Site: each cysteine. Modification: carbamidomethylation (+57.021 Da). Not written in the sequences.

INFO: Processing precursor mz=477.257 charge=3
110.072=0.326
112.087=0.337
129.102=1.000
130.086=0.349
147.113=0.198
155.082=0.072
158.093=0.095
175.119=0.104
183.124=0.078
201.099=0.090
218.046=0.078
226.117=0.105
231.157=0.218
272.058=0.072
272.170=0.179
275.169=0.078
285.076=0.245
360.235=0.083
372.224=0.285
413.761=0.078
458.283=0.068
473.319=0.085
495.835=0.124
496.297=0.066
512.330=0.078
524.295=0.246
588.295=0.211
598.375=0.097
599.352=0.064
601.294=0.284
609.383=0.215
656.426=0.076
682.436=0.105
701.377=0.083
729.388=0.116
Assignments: 147.11: y1 +K | 275.17: y3 +GA | 372.22: y4 +P | 601.29: y6 +DN | 729.39: y7 +K | 588.30: b5 | 701.38: b6 +I | 129.10: y1-H2O | 130.09: y1-NH3 | 524.30: b5-CH4SO | 226.12: internal PGA | 112.09: imm(R-NH3)
Candidate sequences:
1. M(+15.99)RLNGIKDNPGAK	99%
Elemental formula: C59H104N20O19S
Calculated monoisotopic mass: 1428.7507 Da
Explained intensity: 55%
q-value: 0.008
Precursor neutral mass: 1428.749 Da
Residues whose order the peaks leave open: M1-G5, D8-N9, G11-A12

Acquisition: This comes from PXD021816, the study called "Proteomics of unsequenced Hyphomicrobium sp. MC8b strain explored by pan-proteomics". Sample species: Hyphomicrobium sp. MC8b. Differential label-free shotgun proteomics of the unsequenced dichloromethane-degrading bacterium Hyphomicrobium sp. MC8b grown with dichloromethane or methanol as sole carbon source (five biological replicates each in the study), searched against a pan-proteome database of 13 Hyphomicrobium genomes. The aim was to identify proteins needed for dichloromethane degradation, notably the DcmA dehalogenase. Proteins were subjected to digestion with trypsin. Mass spectrometer used: Q Exactive HF.